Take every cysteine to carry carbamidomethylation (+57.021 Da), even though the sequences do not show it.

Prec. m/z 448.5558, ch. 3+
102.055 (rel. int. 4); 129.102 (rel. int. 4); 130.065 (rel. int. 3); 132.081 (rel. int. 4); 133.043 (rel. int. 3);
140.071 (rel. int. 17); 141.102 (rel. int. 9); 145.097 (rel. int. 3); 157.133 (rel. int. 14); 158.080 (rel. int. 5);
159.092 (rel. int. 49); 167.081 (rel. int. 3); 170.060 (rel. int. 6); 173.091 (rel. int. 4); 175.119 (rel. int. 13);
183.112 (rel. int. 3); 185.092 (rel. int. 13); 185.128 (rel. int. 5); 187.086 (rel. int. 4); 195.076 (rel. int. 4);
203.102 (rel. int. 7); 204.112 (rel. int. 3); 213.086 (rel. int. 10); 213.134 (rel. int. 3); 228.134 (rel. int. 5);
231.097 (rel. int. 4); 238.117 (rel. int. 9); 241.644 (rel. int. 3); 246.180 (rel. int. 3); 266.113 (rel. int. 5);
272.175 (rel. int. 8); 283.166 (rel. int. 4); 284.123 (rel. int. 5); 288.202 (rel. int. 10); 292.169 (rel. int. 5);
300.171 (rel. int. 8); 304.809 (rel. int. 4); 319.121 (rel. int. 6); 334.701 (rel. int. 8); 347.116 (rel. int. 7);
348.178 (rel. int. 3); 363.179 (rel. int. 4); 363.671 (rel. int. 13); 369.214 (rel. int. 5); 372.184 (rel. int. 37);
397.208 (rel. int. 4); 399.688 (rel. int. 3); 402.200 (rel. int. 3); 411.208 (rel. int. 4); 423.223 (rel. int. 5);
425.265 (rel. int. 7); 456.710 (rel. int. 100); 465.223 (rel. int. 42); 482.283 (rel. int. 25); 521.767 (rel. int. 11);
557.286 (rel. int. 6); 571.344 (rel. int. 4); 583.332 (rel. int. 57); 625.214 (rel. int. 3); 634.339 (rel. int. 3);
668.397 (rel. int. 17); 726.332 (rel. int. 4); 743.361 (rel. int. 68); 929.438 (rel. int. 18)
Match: ETALWCTGHIR
Conf.: 99%
Modified residues: only the fixed ones
Monoisotopic mass: 1342.6452 Da
Precursor mass error: +0.3 ppm
Explained intensity: 78%
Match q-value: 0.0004
Ion assignments:
  456.710 y7-NH3²⁺
  743.361 y6
  583.332 y5
  159.092 imm W
  465.223 y7²⁺
  372.184 y6²⁺
  482.283 y4
  929.438 y7
  157.133 AL-CO internal
  363.671 y6-NH3²⁺
  175.119 y1
  521.767 y8²⁺
  213.086 b2-H2O
  288.202 y2
  300.171 LW internal
  272.175 LW-CO internal
  347.116 WC internal
  425.265 y3
  203.102 a2
  319.121 WC-CO internal
  557.286 y9²⁺
  292.169 y5²⁺
  284.123 b3-H2O
  185.128 AL internal
  102.055 a1
  363.179 y6-H2O²⁺
  726.332 y6-NH3
  173.091 TA internal
  283.166 y5-H2O²⁺
  397.208 b4-H2O
  231.097 b2
  213.134 y3²⁺
  145.097 TA-CO internal
  241.644 y4²⁺
  348.178 y8³⁺
  133.043 imm C(cam)

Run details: Sample conditions: run type: standard; material: synthetic tryptic peptide pool. The measurements used Orbitrap Fusion ETD as the mass spectrometer and HCD for fragmentation. Material: synthetic peptides.